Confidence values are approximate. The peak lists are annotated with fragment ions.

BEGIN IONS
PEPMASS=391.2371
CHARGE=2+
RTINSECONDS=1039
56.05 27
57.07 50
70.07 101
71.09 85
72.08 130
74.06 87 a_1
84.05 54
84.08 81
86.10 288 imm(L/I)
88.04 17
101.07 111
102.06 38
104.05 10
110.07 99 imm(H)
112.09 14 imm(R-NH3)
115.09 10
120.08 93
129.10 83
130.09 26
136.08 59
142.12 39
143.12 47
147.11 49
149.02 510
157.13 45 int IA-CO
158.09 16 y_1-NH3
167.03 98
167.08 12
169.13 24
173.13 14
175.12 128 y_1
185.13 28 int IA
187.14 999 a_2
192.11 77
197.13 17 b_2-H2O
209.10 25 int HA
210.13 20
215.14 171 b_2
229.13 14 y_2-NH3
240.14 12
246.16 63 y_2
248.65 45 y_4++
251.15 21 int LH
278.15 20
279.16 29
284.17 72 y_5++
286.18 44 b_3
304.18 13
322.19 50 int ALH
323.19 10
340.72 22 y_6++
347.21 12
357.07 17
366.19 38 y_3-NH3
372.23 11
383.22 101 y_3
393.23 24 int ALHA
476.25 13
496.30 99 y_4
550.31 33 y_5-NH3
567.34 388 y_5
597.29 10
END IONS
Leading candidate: TIALHAR
Confidence in the match: firm
Competing matches: none
Precursor mass error: -1.2 ppm
Explained intensity: 59%
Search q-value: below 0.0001
Protein's organism: Gibberella zeae
Observed mass: 780.460 Da

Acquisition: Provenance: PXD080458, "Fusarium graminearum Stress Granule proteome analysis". Material from Fusarium graminearum was analysed. Sample conditions: extract: stress granule-enriched fraction. Digestion was done with trypsin. Source instrument: Q Exactive.